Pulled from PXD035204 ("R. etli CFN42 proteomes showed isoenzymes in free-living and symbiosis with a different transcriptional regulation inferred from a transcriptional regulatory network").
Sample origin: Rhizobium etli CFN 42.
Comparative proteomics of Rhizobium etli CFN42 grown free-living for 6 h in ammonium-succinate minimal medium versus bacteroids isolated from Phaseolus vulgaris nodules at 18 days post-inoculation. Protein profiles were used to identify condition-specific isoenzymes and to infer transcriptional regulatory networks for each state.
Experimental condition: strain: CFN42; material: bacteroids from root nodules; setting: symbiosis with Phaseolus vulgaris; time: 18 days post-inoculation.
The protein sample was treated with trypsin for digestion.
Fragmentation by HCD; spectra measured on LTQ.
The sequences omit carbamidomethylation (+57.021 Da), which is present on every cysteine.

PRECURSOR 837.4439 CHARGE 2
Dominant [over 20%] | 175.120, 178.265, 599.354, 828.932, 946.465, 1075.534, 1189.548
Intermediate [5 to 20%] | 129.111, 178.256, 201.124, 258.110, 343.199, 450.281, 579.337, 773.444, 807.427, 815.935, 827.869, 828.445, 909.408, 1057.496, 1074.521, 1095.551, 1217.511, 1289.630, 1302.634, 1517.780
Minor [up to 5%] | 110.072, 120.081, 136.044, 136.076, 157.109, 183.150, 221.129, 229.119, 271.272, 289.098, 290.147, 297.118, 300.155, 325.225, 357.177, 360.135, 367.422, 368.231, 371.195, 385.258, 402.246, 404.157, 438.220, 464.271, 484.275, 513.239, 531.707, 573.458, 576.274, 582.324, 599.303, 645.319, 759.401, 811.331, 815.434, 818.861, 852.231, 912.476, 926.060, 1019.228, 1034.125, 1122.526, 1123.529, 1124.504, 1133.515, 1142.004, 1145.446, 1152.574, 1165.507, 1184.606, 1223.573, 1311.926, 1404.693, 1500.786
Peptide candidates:
1. RILTDYGFEGHPLR: 99%
Modified residues: none
Molecular formula: C76H116N22O21
Error: +2.8 ppm
Backbone bonds with an ion: 8 of 13
Source protein: NADH-quinone oxidoreductase subunit C (nuoC, Q2K9T3)
Residues whose order the peaks leave open: L3-D5, G7-E9, P12-L13
Fragment annotation:
| m/z | ion |
|---|---|
| 110.072 | imm(H) |
| 120.081 | imm(F) |
| 136.076 | imm(Y) |
| 157.109 | y1-H2O |
| 175.120 | y1 |
| 368.231 | y3-NH3 |
| 385.258 | y3 |
| 579.337 | y5 |
| 582.324 | b5-NH3 |
| 599.354 | b5 |
| 645.319 | b11(2+) |
| 759.401 | y13(2+) |
| 828.445 | precursor-H2O(2+) |
| 828.932 | precursor-NH3(2+) |
| 912.476 | y8 |
| 1075.534 | y9 |
| 1095.551 | b9 |
| 1152.574 | b10 |
| 1289.630 | b11 |
| 1404.693 | y12 |
| 1517.780 | y13 |